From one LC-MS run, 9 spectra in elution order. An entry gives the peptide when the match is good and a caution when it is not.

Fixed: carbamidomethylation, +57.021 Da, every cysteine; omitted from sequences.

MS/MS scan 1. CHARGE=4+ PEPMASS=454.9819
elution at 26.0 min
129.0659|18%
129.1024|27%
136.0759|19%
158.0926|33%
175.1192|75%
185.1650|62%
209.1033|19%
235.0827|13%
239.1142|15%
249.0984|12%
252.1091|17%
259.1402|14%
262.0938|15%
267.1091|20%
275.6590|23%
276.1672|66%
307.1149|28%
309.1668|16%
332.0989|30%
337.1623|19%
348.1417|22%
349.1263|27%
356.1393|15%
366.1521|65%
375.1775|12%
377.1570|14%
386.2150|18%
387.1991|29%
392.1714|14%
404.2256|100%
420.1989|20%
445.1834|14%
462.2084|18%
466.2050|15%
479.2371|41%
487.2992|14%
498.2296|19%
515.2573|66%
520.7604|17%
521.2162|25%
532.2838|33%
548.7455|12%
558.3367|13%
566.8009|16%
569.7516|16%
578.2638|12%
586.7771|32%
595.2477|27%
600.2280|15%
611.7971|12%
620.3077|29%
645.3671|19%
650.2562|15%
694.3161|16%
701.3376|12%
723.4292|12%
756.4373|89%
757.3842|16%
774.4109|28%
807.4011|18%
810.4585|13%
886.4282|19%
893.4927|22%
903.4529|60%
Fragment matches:
ion	m/z
y1 +R	175.1192
y2 +T	276.1672
y3 +Q	404.2256
y4 +Q	532.2838
y5 +L	645.3671
y6 +E	774.4109
y7 +E	903.4529
y8++ +H	520.7604
y11++ +GAA	620.3077
b3 +NNH	366.1521
b4 +L	479.2371
b11++	586.7771
y1-NH3	158.0926
y2-NH3	259.1402
y3-H2O	386.2150
y3-NH3	387.1991
y4-NH3	515.2573
y6-NH3	757.3842
y7-NH3	886.4282
y11-NH3++	611.7971
b3-H2O	348.1417
b3-NH3	349.1263
b4-NH3	462.2084
b11-NH3++	578.2638
internal-GA	129.0659
internal-AH	209.1033
internal-HE-CO	239.1142
internal-HE-H2O	249.0984
internal-NH	252.1091
internal-HE	267.1091
internal-GAAH	337.1623
Possible identities:
1) NNHLVGAAHEELQQTR (high, 98%)
Elemental formula: C75H121N27O26 | Cleavages seen: 11 of 15

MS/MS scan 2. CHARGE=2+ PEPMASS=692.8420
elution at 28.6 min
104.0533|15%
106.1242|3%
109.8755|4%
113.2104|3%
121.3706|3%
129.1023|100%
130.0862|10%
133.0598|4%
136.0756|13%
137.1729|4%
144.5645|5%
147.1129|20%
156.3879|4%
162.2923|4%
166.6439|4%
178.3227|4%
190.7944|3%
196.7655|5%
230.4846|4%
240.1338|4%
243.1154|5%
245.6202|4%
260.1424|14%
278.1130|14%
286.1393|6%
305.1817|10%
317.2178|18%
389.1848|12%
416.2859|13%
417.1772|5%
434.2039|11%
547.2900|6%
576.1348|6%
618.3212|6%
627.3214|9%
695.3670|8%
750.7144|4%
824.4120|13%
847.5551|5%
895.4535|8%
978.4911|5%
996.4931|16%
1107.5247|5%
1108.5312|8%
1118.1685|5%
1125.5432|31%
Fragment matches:
ion	m/z
y1 +K	147.1129
y3 +GT	305.1817
y6 +NYL	695.3670
y7 +E	824.4120
y8 +A	895.4535
y9 +T	996.4931
y10 +E	1125.5432
y11++ +K	627.3214
b2 +MK	260.1424
b3 +E	389.1848
y1-H2O	129.1023
y1-NH3	130.0862
y9-H2O	978.4911
y10-H2O	1107.5247
y11-H2O++	618.3212
b2-NH3	243.1154
internal-NY	278.1130
immonium M	104.0533
immonium Y	136.0756
Possible identities:
1) MKETAENYLGTK (high, 99%)
Elemental formula: C59H97N15O21S | Cleavages seen: 8 of 11

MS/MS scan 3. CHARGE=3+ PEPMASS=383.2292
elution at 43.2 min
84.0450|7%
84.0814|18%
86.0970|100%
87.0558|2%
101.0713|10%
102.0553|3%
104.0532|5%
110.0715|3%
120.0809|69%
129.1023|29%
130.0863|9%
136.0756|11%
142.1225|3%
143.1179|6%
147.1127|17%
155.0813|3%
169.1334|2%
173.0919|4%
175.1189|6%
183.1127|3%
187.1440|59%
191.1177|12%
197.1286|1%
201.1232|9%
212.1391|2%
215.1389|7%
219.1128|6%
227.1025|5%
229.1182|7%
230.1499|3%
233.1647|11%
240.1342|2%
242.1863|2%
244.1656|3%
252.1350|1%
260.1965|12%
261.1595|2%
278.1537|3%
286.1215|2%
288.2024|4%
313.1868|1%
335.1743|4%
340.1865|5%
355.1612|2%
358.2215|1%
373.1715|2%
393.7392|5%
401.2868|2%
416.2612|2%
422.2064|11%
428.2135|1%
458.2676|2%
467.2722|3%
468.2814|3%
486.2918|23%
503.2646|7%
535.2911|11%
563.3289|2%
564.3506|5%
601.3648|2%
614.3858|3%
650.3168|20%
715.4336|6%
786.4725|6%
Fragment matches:
ion	m/z
y1 +K	147.1127
y2 +L	260.1965
y4 +PE	486.2918
y5 +K	614.3858
y6 +T	715.4336
y6++	358.2215
y7 +A	786.4725
y7++	393.7392
y8++ +F	467.2722
b2 +TL	215.1389
y1-H2O	129.1023
y1-NH3	130.0863
y2-H2O	242.1863
y4-H2O	468.2814
y8-H2O++	458.2676
b2-H2O	197.1286
a2	187.1440
internal-AT-H2O	155.0813
internal-AT	173.0919
internal-FA-CO	191.1177
internal-TK-H2O	212.1391
internal-FA	219.1128
internal-PE	227.1025
internal-TK	230.1499
internal-LF-CO	233.1647
internal-LF	261.1595
internal-PEL	340.1865
immonium E-H2O	84.0450
immonium K-NH3	84.0814
immonium L/I	86.0970
immonium E	102.0553
immonium F	120.0809
Possible identities:
1) TLFATKPELK (high, 99%)
Elemental formula: C54H90N12O15 | Cleavages seen: 7 of 9
Likely also present: IDISGMK (2+), giving b2 229.1182, y2 278.1537, y3 335.1743, y4 422.2064, y5 535.2911, y6 650.3168

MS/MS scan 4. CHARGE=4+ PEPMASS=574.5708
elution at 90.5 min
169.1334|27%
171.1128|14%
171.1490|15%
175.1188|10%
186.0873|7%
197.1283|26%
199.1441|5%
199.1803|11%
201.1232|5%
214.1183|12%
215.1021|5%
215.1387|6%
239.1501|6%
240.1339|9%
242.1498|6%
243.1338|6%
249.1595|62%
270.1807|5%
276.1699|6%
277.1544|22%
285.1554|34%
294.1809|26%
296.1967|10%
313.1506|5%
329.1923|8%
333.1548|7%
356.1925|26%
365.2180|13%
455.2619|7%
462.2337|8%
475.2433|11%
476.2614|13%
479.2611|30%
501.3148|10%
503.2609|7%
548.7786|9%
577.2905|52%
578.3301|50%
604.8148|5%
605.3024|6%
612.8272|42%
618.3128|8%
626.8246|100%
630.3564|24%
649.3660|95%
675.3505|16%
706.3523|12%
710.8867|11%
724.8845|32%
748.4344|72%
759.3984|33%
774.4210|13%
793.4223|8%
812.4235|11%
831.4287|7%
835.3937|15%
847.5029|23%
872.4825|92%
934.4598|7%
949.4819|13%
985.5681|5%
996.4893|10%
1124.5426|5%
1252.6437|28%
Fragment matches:
ion	m/z
y2 +FK	294.1809
y3 +A	365.2180
y4 +N	479.2611
y4++	240.1339
y5 +V	578.3301
y6 +A	649.3660
y7 +V	748.4344
y8 +V	847.5029
b7	812.4235
b8 +H	949.4819
b8++	475.2433
b9++ +F	548.7786
b10++ +G	577.2905
b11 +V	1252.6437
b11++	626.8246
b12++ +P	675.3505
b13++ +V	724.8845
b14++ +V	774.4210
y2-H2O	276.1699
y2-NH3	277.1544
y4-NH3	462.2337
b2-H2O	239.1501
b11-NH3++	618.3128
internal-VP-CO	169.1334
internal-VA	171.1128
internal-VV-CO	171.1490
internal-NA	186.0873
internal-VP	197.1283
internal-VV	199.1441
internal-VN	214.1183
internal-IE-CO	215.1387
internal-QI	242.1498
internal-IE	243.1338
internal-VVA	270.1807
internal-AVN	285.1554
internal-VPV	296.1967
internal-NAF	333.1548
internal-AVNA	356.1925
Possible identities:
1) KQIENAQHFGVPVVVAVNAFK (high, 99%)
Elemental formula: C106H167N29O28 | Cleavages seen: 13 of 20

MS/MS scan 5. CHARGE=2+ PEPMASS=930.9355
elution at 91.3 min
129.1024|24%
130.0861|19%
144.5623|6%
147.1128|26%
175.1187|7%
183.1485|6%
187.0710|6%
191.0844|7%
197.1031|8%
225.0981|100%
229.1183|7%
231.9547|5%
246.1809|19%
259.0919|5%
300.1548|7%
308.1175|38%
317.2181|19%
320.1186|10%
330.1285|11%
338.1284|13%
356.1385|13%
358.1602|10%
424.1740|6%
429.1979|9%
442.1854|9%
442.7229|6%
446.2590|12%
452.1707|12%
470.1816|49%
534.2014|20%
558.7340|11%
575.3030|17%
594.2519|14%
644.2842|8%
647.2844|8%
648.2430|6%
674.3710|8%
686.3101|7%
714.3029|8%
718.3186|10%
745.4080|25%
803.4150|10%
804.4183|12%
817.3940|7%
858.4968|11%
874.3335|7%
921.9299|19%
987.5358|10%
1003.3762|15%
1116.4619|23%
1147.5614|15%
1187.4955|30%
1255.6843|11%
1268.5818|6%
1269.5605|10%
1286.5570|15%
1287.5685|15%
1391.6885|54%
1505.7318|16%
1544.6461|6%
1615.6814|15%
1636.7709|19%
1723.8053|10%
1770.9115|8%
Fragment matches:
ion	m/z
y1 +K	147.1128
y2 +V	246.1809
y3 +A	317.2181
y4 +E	446.2590
y5 +E	575.3030
y6 +V	674.3710
y7 +A	745.4080
y8 +I	858.4968
y9 +E	987.5358
y10 +C	1147.5614
y12 +PF	1391.6885
y13 +N	1505.7318
y14 +M	1636.7709
y15 +S	1723.8053
b2 +HS	225.0981
b3 +M	356.1385
b4 +N	470.1816
b6 +PF	714.3029
b7 +C	874.3335
b8 +E	1003.3762
b9 +I	1116.4619
b9++	558.7340
b10 +A	1187.4955
b10++	594.2519
b11 +V	1286.5570
b13 +EE	1544.6461
b14 +A	1615.6814
y1-H2O	129.1024
y1-NH3	130.0861
b3-H2O	338.1284
b4-H2O	452.1707
a2	197.1031
a4	442.1854
a6	686.3101
precursor-H2O++	921.9299
internal-VE	229.1183
internal-EE	259.0919
internal-AVE	300.1548
internal-EEA	330.1285
internal-VEE	358.1602
internal-AVEE	429.1979
internal-PFCE	534.2014
internal-PFCEI	647.2844
internal-PFCEIA	718.3186
b11 isotope	1287.5685
Possible identities:
1) HSMNPFCEIAVEEAVK (high, 99%)
Elemental formula: C80H125N21O26S2 | Cleavages seen: 14 of 15

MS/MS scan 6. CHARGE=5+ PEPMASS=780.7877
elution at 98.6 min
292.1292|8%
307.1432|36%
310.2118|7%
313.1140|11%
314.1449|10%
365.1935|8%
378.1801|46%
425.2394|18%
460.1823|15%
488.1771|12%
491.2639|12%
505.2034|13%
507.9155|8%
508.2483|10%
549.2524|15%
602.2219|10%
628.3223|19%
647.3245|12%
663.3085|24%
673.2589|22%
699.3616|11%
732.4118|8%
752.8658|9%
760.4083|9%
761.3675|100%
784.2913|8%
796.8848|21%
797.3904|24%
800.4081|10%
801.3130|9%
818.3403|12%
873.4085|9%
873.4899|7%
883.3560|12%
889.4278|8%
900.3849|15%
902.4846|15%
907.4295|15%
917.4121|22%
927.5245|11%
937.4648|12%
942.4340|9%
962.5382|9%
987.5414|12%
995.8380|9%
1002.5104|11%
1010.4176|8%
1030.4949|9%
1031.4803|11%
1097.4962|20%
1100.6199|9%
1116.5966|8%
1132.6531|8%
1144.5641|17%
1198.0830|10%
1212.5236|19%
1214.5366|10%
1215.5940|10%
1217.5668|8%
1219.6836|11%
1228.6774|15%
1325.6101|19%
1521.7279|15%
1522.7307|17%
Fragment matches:
ion	m/z
y2 +CK	307.1432
y3 +A	378.1801
y4 +I	491.2639
y5 +H	628.3223
y6 +A	699.3616
y7 +T	800.4081
y8 +H	937.4648
y9 +C	1097.4962
y9++	549.2524
y10 +D	1212.5236
y11 +L	1325.6101
y11++	663.3085
y13 +PV	1521.7279
y13++	761.3675
y13+++	507.9155
y14++ +A	796.8848
b5	505.2034
b8 +NAQ	818.3403
b9 +V	917.4121
b10 +I	1030.4949
b5-NH3	488.1771
b6-NH3	602.2219
b7-NH3	673.2589
b8-NH3	801.3130
b9-NH3	900.3849
internal-AGY	292.1292
internal-PVL	310.2118
internal-NAQ	314.1449
internal-LNH	365.1935
internal-PVLD	425.2394
y13+++ isotope	508.2483
y14++ isotope	797.3904
y13 isotope	1522.7307
Possible identities:
1) GADNFNAQVIILNHPGQINAGYAPVLDCHTAHIACK (fairly high, 90%)
Elemental formula: C170H263N51O51S2 | Cleavages seen: 16 of 35

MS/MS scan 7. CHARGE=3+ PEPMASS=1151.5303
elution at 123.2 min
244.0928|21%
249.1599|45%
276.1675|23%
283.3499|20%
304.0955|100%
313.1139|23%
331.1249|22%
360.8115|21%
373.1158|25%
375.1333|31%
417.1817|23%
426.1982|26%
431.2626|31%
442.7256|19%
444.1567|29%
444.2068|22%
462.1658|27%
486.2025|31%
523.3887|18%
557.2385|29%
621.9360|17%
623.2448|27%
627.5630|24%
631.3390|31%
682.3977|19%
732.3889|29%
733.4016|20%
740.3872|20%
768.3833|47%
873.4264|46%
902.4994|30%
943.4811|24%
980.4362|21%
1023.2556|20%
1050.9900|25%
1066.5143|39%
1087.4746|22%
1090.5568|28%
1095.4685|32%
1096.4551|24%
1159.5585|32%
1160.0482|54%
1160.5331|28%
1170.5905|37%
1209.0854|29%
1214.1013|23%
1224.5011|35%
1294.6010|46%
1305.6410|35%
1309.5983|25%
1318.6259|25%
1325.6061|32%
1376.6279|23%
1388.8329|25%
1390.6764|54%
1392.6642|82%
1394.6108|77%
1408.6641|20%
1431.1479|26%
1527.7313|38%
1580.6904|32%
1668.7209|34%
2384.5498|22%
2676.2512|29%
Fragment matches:
ion	m/z
y4	431.2626
y6 +AE	631.3390
y7 +T	732.3889
y9 +GI	902.4994
y11 +HM	1170.5905
y13 +GY	1390.6764
y14 +H	1527.7313
y16++ +AF	873.4264
y20++	1066.5143
y22++ +AD	1159.5585
y23++ +V	1209.0854
b3 +MGD	304.0955
b4 +A	375.1333
b5 +S	462.1658
y25-NH3++	1309.5983
y27-NH3++	1431.1479
b5-H2O	444.1567
b6-H2O	557.2385
internal-GDA	244.0928
internal-QDS-H2O	313.1139
internal-QDS	331.1249
internal-MVAD	417.1817
internal-SLQD	444.2068
Possible identities:
1) MGDASLQDSMVADGLTDAFHGYHMGITAENVAK (fairly high, 90%)
Elemental formula: C146H226N40O51S3 | Cleavages seen: 14 of 32

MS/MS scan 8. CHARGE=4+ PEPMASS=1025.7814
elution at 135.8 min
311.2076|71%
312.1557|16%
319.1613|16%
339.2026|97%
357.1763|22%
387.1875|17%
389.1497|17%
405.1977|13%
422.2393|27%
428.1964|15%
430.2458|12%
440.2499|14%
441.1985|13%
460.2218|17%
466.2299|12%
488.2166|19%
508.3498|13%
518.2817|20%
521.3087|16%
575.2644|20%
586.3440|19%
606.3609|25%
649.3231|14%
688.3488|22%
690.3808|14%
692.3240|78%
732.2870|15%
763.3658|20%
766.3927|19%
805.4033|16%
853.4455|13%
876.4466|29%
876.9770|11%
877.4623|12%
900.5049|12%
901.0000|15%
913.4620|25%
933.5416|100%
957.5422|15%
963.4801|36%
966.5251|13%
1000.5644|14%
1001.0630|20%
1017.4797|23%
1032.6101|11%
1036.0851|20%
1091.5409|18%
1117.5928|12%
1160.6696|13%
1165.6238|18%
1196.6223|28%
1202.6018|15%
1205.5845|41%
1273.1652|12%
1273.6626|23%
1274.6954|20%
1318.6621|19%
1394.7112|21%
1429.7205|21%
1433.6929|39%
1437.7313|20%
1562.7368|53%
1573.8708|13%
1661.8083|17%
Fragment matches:
ion	m/z
y3 +PWK	430.2458
y4 +R	586.3440
y7 +PLH	933.5416
y8 +V	1032.6101
y9 +Q	1160.6696
y15++	900.5049
y17++ +SL	1000.5644
y18++ +A	1036.0851
y22++	1273.1652
y26++	1437.7313
b5	440.2499
b37+++	1318.6621
b5-H2O	422.2393
b6-H2O	521.3087
internal-VPAA	339.2026
internal-PGIC	428.1964
internal-PGICF	575.2644
internal-PGICFL	688.3488
y15++ isotope	901.0000
y17++ isotope	1001.0630
y22++ isotope	1273.6626
Possible identities:
1) TVPAAVPGICFLSGGQSEEEASLNLNAINQVPLHRPWK (fairly high, 90%)
Elemental formula: C182H287N51O55S | Cleavages seen: 12 of 37

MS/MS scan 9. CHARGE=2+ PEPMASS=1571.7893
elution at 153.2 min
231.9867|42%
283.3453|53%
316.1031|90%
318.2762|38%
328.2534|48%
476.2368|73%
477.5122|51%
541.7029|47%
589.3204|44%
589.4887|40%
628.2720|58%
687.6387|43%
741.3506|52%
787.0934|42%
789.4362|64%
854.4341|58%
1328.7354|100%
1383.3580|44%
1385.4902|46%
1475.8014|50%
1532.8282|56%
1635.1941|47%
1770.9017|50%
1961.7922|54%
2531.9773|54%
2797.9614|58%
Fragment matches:
ion	m/z
y4	476.2368
y5 +I	589.3204
y7 +SL	789.4362
y12	1328.7354
y13 +F	1475.8014
y14 +G	1532.8282
internal-PGDTAW	628.2720
Possible identities:
1) TIPGDTAWLLYDTYGFPLDLTSLIAEEK (low, 60%)

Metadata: The biological source of the sample is Dicentrarchus labrax. Experimental condition: material: liver; time: 85 days of feeding. Cleavage enzyme: trypsin. The data come from Q Exactive.